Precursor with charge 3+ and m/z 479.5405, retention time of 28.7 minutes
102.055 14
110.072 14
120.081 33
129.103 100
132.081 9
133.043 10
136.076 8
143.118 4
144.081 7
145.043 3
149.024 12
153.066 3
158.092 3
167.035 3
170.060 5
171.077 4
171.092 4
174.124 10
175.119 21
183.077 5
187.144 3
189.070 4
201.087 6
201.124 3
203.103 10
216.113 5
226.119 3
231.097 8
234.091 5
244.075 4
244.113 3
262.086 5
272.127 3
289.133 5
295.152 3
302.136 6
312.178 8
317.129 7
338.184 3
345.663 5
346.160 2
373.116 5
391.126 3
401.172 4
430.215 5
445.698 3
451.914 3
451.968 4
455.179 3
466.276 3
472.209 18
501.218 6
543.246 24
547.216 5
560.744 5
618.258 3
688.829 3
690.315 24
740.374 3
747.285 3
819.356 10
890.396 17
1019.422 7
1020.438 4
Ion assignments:
y(1) +R	175.12
y(2) +H	312.18
y(3) +C[Carbamidomethyl]	472.21
y(4) +A	543.25
y(4)++	272.13
y(5) +F	690.32
y(5)++	345.66
y(6) +E	819.36
y(7) +A	890.40
y(7)++	445.70
y(9)++ +TE	560.74
b(2) +[Carbamidomethyl]-VC[Carbamidomethyl]	317.13
b(4) +TE	547.22
b(5) +A	618.26
y(1)-NH3	158.09
y(2)-NH3	295.15
y(3)-NH3	455.18
y(6)-H2O++	401.17
y(8)-H2O++	501.22
a(1)	129.10
a(2)	289.13
internal EA-H2O	183.08
internal EA	201.09
internal TE-CO	203.10
internal TE	231.10
internal C[Carbamidomethyl]T-CO	234.09
internal C[Carbamidomethyl]T-H2O	244.08
internal C[Carbamidomethyl]T	262.09
internal TEA	302.14
internal C[Carbamidomethyl]TE-H2O	373.12
internal C[Carbamidomethyl]TE	391.13
immonium E	102.06
immonium H	110.07
immonium F	120.08
immonium C(cam)	133.04
Suggested sequence: [Carbamidomethyl]-VC[Carbamidomethyl]TEAEFAC[Carbamidomethyl]HR
P(correct): 90%
Modifications: carbamidomethylation on the N-terminus, carbamidomethylation on C2 and carbamidomethylation on C9
Molecular formula: C58H89N19O20S2
Precursor error: +1.7 ppm
Backbone bonds with an ion: 8 of 10
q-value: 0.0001
Measured neutral mass: 1435.600 Da
Residues the ladder does not order: V1-C2, T3-E4

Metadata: In terms of species, the sample is from Sus scrofa domesticus. Experimental condition: material: decellularized heart extracellular matrix hydrogel. The digestion used trypsin. Measured on Q Exactive HF (HCD).